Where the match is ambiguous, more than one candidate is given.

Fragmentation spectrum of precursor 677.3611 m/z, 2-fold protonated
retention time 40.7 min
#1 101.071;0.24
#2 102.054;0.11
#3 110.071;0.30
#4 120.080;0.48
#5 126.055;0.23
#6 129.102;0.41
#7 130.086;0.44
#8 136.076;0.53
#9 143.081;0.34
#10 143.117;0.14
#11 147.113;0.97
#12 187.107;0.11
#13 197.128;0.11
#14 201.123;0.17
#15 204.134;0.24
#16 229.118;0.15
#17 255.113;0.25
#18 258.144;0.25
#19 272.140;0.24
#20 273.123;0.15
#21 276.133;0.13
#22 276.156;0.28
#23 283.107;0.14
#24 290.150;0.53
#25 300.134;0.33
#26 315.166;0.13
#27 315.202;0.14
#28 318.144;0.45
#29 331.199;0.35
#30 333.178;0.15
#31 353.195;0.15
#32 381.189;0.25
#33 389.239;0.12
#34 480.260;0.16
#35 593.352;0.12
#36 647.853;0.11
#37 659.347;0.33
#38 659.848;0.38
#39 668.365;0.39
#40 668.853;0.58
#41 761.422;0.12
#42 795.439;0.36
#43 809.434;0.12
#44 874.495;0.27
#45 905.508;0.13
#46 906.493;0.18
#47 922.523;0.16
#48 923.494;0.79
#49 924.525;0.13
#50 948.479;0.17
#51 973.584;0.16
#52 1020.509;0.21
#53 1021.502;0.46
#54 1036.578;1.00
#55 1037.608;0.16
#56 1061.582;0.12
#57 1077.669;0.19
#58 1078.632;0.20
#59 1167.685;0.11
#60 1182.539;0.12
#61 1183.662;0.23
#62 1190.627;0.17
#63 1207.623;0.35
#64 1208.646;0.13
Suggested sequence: (ac)-QFLQSRYLEK [99%]
Mods: acetylation on the N-terminus
Chemical formula: C62H96N16O18
Theoretical neutral mass: 1352.7089 Da
Error: -0.9 ppm
Share of listed intensity explained: 48%
Bond coverage: 6 of 9
Protein: Signal transducer and activator of transcription 3 (STAT3, P40763)
Position in protein: 88-97
Observed mass: 1352.708 Da
Residues whose order the peaks leave open: Q1-F2, S5-Y7
Fragment matches: 1036.578 (y8) | 147.113 (y1) | 923.494 (y7) | 668.853 (p-NH3^2+) | 290.150 (a2) | 136.076 (Imm-Y) | 120.080 (Imm-F) | 318.144 (b2) | 130.086 (y1-NH3) | 129.102 (y1-H2O) | 795.439 (y6) | 143.081 (a1) | 300.134 (b2-H2O) | 276.156 (y2) | 258.144 (y2-H2O) | 101.071 (Imm-Q) | 389.239 (y3) | 102.054 (Imm-E)

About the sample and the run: Material from Homo sapiens was analysed. Proteins were cut into peptides with trypsin. Fragmentation technique: HCD.